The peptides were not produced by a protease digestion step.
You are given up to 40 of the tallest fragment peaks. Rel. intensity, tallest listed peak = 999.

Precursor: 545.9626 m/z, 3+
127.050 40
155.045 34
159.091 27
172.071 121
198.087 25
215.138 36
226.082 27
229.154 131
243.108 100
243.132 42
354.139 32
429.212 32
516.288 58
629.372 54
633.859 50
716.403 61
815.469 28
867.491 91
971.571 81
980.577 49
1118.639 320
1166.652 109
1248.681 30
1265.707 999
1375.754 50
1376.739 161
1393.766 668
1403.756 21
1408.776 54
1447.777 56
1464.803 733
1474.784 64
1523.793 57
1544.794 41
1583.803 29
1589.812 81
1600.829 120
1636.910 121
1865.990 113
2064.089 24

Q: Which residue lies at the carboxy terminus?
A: That is arginine (R).

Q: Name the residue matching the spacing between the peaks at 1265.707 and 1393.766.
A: The interval measures 128.059 and matches glutamine (Q), residue mass 128.059.

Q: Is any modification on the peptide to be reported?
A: No, none.

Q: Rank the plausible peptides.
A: GNAQFFRVSLNNLR
Assignment confidence: confident
Alternatives: n/a

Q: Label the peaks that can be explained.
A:
m/z 155.045: b2-NH3+
m/z 172.071: b2+
m/z 226.082: b3-NH3+
m/z 243.108: b3+
m/z 354.139: b4-NH3+
m/z 516.288: y4+
m/z 629.372: y5+
m/z 716.403: y6+
m/z 815.469: y7+
m/z 971.571: y8+
m/z 1118.639: y9+
m/z 1248.681: y10-NH3+
m/z 1265.707: y10+
m/z 1375.754: y11-H2O+
m/z 1376.739: y11-NH3+
m/z 1393.766: y11+
m/z 1447.777: y12-NH3+
m/z 1464.803: y12+

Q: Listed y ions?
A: y4, y5, y6, y7, y8, y9, y10, y11 and y12.

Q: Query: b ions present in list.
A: b2 and b3.

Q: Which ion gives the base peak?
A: The ion y10+ accounts for m/z 1265.707: the last 10 residues (FFRVSLNNLR), charge 1+.

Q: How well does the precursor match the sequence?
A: A theoretical m/z of 545.9620 puts the error at +1.1 ppm.